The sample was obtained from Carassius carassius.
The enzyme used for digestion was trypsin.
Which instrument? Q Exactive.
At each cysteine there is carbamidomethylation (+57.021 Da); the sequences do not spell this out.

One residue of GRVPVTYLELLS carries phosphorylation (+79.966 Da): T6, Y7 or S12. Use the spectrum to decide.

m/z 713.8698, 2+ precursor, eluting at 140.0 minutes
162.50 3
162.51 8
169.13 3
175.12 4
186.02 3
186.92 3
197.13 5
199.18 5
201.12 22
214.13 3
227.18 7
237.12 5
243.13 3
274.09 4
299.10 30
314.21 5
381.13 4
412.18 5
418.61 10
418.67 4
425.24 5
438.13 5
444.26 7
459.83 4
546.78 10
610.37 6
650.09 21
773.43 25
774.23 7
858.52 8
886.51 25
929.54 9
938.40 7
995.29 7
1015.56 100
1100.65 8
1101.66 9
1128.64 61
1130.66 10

Answer: S12 (GRVPVTYLELLS[Phospho]). Localization to S12 is in line with y_2+ at 299.10, b_9+ at 1015.56 and b_10+ at 1128.64; localization to Y7 is not. The site that agrees with y_2+ at 299.10, b_9+ at 1015.56 and b_10+ at 1128.64 is S12 and not T6.

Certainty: 99%
Fragment assignments: 1015.56: b_9+ | 1128.64: b_10+ | 299.10: y_2+ | 886.51: b_8+ | 773.43: b_7+ | 201.12: y_2-H3PO4+ | 858.52: a_8+ | 1100.65: a_10+ | 227.18: LL internal | 610.37: b_6+ | 314.21: y_3-H3PO4+ | 199.18: LL-CO internal | 412.18: y_3+ | 197.13: VP internal | 169.13: VP-CO internal | 243.13: LE internal | 214.13: b_2+ | 186.02: y_1+